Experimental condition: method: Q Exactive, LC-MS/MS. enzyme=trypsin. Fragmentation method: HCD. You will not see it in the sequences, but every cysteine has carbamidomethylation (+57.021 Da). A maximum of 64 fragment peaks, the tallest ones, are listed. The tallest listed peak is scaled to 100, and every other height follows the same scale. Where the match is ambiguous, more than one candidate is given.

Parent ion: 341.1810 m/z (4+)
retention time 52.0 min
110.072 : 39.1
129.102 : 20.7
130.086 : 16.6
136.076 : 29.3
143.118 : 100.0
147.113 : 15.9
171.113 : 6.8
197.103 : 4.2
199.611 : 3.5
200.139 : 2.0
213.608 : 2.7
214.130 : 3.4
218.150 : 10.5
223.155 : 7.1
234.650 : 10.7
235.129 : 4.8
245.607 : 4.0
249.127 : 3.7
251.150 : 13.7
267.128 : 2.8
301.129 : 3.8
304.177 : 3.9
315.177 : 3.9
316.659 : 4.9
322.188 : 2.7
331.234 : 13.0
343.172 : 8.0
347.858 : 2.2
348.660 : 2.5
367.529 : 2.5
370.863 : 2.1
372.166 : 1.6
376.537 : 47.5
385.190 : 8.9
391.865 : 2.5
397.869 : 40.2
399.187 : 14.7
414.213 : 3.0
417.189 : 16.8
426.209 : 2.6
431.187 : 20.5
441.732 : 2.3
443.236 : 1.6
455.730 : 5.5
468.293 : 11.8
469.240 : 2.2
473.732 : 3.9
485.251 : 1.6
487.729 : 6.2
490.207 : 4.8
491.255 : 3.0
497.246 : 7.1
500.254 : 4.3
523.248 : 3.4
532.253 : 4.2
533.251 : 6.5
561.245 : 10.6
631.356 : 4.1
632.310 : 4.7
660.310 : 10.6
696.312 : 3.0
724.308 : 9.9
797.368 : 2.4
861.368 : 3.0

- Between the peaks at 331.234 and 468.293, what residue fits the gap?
  Subtraction gives 137.059, which matches the residue mass of histidine (H) (137.059).

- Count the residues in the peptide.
  Residues: 12.

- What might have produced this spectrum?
  GIGREM(+15.99)AYHLAK [near certain, 99%]

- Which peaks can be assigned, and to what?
  y1 147.11 | y2 218.15 | y3 331.23 | y4 468.29 | y4++ 234.65 | y5 631.36 | y10+++ 397.87 | b2 171.11 | b6 660.31 | y1-H2O 129.10 | y1-NH3 130.09 | a2 143.12 | a3 200.14 | int. GR 214.13 | int. HL-CO 223.16 | int. HL 251.15 | int. YH 301.13 | int. HLA 322.19 | int. GRE 343.17 | int. AYH 372.17 | int. YHL 414.21 | int. AYHL 485.25 | int. GREM(+15.99) 490.21 | imm. H 110.07 | imm. Y 136.08

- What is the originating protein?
  11-beta-hydroxysteroid dehydrogenase 1 (HSD11B1, P28845), residues 45 to 56.

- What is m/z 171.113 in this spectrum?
  m/z 171.113, ion b2, the first 2 residues (GI), charge 1+.

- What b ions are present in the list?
  b2 and b6.